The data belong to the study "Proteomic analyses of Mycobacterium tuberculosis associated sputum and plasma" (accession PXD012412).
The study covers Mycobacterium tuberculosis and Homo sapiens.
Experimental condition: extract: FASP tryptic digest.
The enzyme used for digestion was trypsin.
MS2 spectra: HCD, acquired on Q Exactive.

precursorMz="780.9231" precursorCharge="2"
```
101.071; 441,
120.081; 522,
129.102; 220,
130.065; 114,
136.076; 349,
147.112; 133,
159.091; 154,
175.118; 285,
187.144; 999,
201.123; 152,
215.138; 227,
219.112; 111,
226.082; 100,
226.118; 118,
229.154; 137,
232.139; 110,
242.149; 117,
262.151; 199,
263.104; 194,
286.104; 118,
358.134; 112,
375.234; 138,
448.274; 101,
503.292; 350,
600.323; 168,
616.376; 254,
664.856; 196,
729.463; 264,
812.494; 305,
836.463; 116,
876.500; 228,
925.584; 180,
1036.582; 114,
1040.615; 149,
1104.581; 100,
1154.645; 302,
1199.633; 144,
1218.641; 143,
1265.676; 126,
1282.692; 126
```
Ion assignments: {"y1 +R": 175.118, "y2 +S": 262.151, "y3 +L": 375.234, "y4 +Q": 503.292, "y5 +L": 616.376, "y6 +L": 729.463, "y7 +M[Oxidation]": 876.500, "y10 +NDI": 1218.641, "b2 +TI": 215.138, "y7-CH4SO": 812.494, "y8-CH4SO": 925.584, "y10-CH4SO": 1154.645, "y11-H2O 2+": 664.856, "a2": 187.144, "internal-LS": 201.123, "internal-IQ": 242.149, "internal-QND": 358.134, "immonium Q": 101.071}
Candidate peptides:
- TIQNDIM[Oxidation]LLQLSR | 0.99
Modifications: oxidation on M7; Monoisotopic mass: 1559.8341 Da; Bonds covered: 9 of 12; Protein: Cathepsin G (CTSG, P08311); Protein positions: 104-116; Taxon: Homo sapiens; Measured neutral mass: 1559.832 Da